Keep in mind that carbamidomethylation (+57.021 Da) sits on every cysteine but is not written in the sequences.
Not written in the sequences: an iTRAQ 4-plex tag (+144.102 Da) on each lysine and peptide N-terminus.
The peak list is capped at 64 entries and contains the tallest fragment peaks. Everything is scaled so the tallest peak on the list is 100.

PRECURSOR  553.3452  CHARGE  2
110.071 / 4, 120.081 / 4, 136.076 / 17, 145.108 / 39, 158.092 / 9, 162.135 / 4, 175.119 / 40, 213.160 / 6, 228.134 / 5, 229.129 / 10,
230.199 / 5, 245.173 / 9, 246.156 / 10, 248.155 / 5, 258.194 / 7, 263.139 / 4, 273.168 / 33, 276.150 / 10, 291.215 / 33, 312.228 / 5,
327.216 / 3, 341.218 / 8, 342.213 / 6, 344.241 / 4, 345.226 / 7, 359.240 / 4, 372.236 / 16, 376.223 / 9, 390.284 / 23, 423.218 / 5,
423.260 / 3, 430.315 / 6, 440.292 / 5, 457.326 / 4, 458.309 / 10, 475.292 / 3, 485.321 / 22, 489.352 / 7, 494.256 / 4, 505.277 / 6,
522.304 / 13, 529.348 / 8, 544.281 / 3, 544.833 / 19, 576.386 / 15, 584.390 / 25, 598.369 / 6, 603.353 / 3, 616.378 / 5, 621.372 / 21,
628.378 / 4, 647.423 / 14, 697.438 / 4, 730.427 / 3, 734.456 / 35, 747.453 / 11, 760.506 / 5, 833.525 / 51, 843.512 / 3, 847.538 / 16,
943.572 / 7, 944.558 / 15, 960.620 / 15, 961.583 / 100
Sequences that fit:
1) QVLVYLAR, probability 99%
Chemical formula: C49[13C]3H88N13[15N]O12; Monoisotopic mass: 1104.6777 Da; Share of listed intensity explained: 54%; Bond coverage: 7 of 7; Taxon: Mus musculus
Marked peaks: 136.08 Y immonium; 145.11 tag ion; 158.09 y_1-17; 175.12 y_1; 213.16 internal-VL; 229.13 y_2-17; 245.17 a_1; 246.16 y_2; 263.14 internal-VY; 273.17 b_1; 312.23 internal-VLV; 342.21 y_3-17; 344.24 a_2; 359.24 y_3; 372.24 b_2; 376.22 internal-LVY; 457.33 a_3; 475.29 internal-VLVY; 485.32 b_3; 505.28 y_4-17; 522.30 y_4; 544.83 prec-17^2; 584.39 b_4; 621.37 y_5; 730.43 b_5-17; 734.46 y_6; 747.45 b_5; 833.53 y_7; 843.51 b_6-17

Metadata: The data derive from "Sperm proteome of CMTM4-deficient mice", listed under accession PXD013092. Sample organism: Mus musculus. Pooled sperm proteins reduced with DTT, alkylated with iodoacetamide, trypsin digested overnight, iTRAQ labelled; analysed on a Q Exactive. Conditions of this sample: material: sperm; itraq mix: Cmtm4 knockout and wild type. Enzymatic digestion was performed using trypsin. What were the spectra measured on? Q Exactive.